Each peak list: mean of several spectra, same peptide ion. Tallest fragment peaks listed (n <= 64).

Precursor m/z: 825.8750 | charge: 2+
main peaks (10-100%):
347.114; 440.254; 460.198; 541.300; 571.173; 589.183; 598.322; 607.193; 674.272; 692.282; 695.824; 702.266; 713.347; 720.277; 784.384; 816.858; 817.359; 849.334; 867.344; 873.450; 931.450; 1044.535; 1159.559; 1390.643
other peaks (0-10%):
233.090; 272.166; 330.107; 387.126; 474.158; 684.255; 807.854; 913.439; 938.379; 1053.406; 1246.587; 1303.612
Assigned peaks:
272.166: y2
440.254: y4
541.300: y5
598.322: y6
713.347: y7
784.384: y8
931.450: y9
1044.535: y10
1159.559: y11
1246.587: y12
1303.612: y13
1390.643: y14
695.824: y14^2
607.193: b6
720.277: b7
867.344: b8
938.379: b9
1053.406: b10
913.439: y9-18
330.107: b3-18
387.126: b4-18
474.158: b5-18
589.183: b6-18
702.266: b7-18
849.334: b8-18
233.090: a2
692.282: a7
816.858: precursor-18^2
347.114: int. SGSD
817.359: precursor-18^2+i
Candidate: EMSGSDIFADGTPAPR (confidence 99%)
Molecular formula: C69H107N19O26S; Monoisotopic mass: 1649.7355 Da; Share of listed intensity explained: 88%

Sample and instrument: organism=Zea mays. Which fragmentation method? CID.